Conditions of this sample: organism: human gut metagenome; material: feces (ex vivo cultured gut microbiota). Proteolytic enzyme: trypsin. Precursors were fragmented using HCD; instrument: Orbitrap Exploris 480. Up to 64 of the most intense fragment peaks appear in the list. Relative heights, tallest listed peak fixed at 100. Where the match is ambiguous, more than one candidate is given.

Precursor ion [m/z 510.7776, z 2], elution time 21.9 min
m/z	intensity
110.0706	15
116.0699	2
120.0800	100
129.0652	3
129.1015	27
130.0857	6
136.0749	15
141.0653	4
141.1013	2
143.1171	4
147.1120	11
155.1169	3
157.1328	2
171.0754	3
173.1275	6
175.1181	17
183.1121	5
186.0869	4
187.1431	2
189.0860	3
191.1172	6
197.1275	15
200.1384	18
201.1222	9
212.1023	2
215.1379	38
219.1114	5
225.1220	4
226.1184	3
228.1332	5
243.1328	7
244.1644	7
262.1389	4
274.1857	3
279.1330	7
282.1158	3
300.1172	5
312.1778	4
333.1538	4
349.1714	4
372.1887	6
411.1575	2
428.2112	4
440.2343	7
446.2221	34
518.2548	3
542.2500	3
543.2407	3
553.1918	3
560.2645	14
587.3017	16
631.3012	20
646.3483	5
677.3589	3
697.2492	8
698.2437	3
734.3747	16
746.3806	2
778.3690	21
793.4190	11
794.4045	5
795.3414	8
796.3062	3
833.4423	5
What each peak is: 175.1181 -> y1 | 274.1857 -> y2 | 518.2548 -> y4 | 646.3483 -> y5 | 793.4190 -> y6 | 228.1332 -> b2 | 200.1384 -> a2 | 120.0800 -> Imm-F
Best hit: NLFKDEVR
Confidence: 0.95
PTMs: none | Molecular formula: C45H73N13O14 | Precursor mass error: +0.6 ppm | Cleavages seen: 5 of 7 | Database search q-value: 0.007 | Neutral mass: 1019.541 Da
Probable second peptide in the scan: GSHENGDVFFQHR (3+, m/z 510.57): 282.1158 -> b3 | 312.1778 -> y2 | 411.1575 -> b4 | 440.2343 -> y3 | 587.3017 -> y4 | 697.2492 -> b7 | 734.3747 -> y5 | 833.4423 -> y6